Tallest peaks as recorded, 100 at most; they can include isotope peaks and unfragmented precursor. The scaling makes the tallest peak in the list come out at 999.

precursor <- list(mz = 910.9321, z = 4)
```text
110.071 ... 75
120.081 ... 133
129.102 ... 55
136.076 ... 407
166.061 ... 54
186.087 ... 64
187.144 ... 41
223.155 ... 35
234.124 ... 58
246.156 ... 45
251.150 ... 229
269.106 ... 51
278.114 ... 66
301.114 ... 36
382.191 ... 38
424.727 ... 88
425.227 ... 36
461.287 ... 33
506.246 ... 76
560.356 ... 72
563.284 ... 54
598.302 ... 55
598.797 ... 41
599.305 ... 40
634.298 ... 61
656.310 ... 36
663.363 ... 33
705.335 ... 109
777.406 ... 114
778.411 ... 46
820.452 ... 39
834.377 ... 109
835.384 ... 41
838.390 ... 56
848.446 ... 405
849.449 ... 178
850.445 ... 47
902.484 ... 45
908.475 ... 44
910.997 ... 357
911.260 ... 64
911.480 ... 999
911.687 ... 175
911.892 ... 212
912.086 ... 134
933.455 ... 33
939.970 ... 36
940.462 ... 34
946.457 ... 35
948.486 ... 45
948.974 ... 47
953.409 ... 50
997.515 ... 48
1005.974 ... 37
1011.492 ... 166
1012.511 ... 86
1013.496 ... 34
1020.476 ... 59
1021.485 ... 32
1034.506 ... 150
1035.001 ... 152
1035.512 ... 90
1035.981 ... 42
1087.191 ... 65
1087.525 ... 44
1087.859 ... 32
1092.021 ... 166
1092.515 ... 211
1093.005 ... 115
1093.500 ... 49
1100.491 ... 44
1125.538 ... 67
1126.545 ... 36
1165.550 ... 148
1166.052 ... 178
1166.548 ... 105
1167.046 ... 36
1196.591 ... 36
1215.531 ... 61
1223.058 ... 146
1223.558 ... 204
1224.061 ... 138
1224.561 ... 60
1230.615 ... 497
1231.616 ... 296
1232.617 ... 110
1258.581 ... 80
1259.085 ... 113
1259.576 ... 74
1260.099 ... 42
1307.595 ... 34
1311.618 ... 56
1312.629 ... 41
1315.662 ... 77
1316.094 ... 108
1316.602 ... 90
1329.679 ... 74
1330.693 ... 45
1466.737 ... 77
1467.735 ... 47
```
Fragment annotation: 110.071 imm. H; 120.081 imm. F; 136.076 imm. Y; 186.087 internal-NA; 223.155 a2+; 246.156 y2+; 251.150 b2+; 278.114 internal-YN; 301.114 internal-NAD; 424.727 b8++; 425.227 b8++ isotope; 461.287 b4+; 506.246 y4+; 560.356 b5+; 563.284 b10++; 598.302 internal-PLVCNA; 599.305 internal-PLVCNA isotope; 634.298 y5+; 656.310 b12++; 663.363 b6+; 705.335 y6+; 777.406 b7+; 778.411 b7+ isotope; 820.452 a8+; 834.377 y7+; 835.384 y7+ isotope; 848.446 b8+; 849.449 b8+ isotope; 850.445 b8+ 2nd isotope; 933.455 y8+; 939.970 y17-NH3++; 948.486 y17++; 1011.492 b9+; 1020.476 y9+; 1021.485 y9+ isotope; 1034.506 y19++; 1035.001 y19++ isotope; 1035.512 y19++ 2nd isotope; 1092.021 y20++; 1092.515 y20++ isotope; 1125.538 b10+; 1126.545 b10+ isotope; 1165.550 y21++; 1166.052 y21++ isotope; 1166.548 y21++ 2nd isotope; 1167.046 y21++ 3rd isotope; 1196.591 b11+; 1223.058 y22++; 1223.558 y22++ isotope; 1224.061 y22++ 2nd isotope; 1224.561 y22++ 3rd isotope; 1230.615 y11+; 1231.616 y11+ isotope; 1232.617 y11+ 2nd isotope; 1258.581 y23++; 1259.085 y23++ isotope; 1259.576 y23++ 2nd isotope; 1311.618 b12+; 1312.629 b12+ isotope; 1329.679 y12+; 1330.693 y12+ isotope; 1466.737 y13+; 1467.735 y13+ isotope
Candidate sequences:
1. LHPLVCNAYNADFDGDQMAVHVPLSVEAQMEAR (prob. 99%)
PTMs: none; Chemical formula: C157H242N44O50S3; Precursor error: +2.3 ppm; Bonds covered: 23 of 32; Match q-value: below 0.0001; From protein: DNA-directed RNA polymerase subunit beta' (rpoC, B2UQY1); Species: Akkermansia muciniphila; Neutral mass: 3639.699 Da; Order not fixed by the main ion series: L1-H2, P3-L4, G15-D16, Q17-V20, P23-L24, M30-E31, A32-R33

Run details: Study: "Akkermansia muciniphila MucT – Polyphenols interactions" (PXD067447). Species: Akkermansia muciniphila ATCC BAA-835. Conditions of this sample: strain: MucT (ATCC BAA-835); material: cells; medium: basal medium; treatment: vehicle control; time: 12 h. Digestion: trypsin. Spectra were recorded on Orbitrap Exploris 480 using HCD fragmentation.